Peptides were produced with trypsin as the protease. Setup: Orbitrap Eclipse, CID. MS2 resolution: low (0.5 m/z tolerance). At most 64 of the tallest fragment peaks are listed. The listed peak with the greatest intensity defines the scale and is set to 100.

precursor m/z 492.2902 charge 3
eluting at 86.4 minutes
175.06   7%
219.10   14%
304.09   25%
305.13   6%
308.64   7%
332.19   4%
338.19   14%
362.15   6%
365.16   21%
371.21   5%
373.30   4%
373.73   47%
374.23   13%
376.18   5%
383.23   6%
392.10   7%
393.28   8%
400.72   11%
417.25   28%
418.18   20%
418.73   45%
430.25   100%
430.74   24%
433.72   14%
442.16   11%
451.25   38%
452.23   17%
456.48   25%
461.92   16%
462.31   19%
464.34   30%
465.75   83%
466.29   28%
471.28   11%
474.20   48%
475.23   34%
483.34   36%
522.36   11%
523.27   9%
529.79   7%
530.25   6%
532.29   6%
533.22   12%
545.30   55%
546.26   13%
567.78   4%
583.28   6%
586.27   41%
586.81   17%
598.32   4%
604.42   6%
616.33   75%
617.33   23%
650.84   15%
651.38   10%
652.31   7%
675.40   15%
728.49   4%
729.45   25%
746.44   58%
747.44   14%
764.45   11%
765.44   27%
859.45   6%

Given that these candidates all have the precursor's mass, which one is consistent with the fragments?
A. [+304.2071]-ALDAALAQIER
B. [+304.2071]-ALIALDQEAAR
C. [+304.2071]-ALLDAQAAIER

The answer is A, [+304.2071]-ALDAALAQIER.

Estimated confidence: 99%
Marked peaks:
ion	m/z
y(1)	175.06
y(2)	304.09
y(5)^2	308.64
b(5)^2	373.73
b(1)	376.18
y(7)^2	400.72
y(3)	417.25
b(6)^2	430.25
b(7)^2	465.75
b(2)-18	471.28
b(8)^2	529.79
y(4)	545.30
y(4) M+1	546.26
b(9)^2	586.27
y(5)-18	598.32
b(3)	604.42
y(5)	616.33
y(5) M+1	617.33
b(10)^2	650.84
b(4)	675.40
b(5)-18	728.49
y(6)	729.45
b(5)	746.44
b(5) M+1	747.44
b(6)	859.45